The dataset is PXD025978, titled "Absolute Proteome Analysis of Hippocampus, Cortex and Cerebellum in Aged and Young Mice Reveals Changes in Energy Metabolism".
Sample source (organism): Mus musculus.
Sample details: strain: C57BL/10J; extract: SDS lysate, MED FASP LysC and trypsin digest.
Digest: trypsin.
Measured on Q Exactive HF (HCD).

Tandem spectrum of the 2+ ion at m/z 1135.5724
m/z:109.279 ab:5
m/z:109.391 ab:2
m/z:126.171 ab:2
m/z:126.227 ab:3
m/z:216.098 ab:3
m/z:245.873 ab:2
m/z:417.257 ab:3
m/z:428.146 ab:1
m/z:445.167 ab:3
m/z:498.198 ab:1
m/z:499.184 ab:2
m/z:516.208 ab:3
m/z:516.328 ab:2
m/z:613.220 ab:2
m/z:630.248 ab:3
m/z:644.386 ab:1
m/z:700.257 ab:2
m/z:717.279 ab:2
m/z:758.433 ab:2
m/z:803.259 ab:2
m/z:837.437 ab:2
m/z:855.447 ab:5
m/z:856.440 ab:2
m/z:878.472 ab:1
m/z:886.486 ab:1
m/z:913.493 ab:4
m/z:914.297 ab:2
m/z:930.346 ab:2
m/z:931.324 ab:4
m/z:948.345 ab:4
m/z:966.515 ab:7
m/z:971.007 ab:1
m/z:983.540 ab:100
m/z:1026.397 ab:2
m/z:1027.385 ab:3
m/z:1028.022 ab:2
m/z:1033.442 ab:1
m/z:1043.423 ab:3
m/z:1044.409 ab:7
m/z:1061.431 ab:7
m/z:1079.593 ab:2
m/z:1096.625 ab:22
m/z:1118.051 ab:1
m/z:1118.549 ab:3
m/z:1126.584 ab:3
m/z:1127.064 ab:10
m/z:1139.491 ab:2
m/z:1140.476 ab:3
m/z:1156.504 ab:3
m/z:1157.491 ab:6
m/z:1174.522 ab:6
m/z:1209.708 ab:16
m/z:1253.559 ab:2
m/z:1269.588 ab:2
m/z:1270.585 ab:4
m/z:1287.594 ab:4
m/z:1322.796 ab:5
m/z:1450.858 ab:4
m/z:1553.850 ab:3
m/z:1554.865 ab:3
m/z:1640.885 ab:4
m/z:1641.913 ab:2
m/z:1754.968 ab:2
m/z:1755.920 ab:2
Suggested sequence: NTNDANSCQIIIPQNQVNRK 99%
Modified residues: none
Chemical formula: C92H156N32O33S
Precursor error: +3.0 ppm
Assignments:
417.257	y3
516.328	y4
644.386	y5
758.433	y6
886.486	y7
983.540	y8
1096.625	y9
1209.708	y10
1322.796	y11
1450.858	y12
1553.850	y13
1640.885	y14
1754.968	y15
913.493	y16²⁺
971.007	y17²⁺
1028.022	y18²⁺
216.098	b2
445.167	b4
516.208	b5
630.248	b6
717.279	b7
948.345	b9
1061.431	b10
1174.522	b11
1287.594	b12
966.515	y8-NH3
1079.593	y9-NH3
428.146	b4-NH3
498.198	b5-H2O
499.184	b5-NH3
613.220	b6-NH3
700.257	b7-NH3
803.259	b8-NH3
930.346	b9-H2O
931.324	b9-NH3
1043.423	b10-H2O
1044.409	b10-NH3
1156.504	b11-H2O
1157.491	b11-NH3
1269.588	b12-H2O
1270.585	b12-NH3
1033.442	a10
1126.584	p-H2O²⁺
1127.064	p-NH3²⁺
1554.865	y13 13C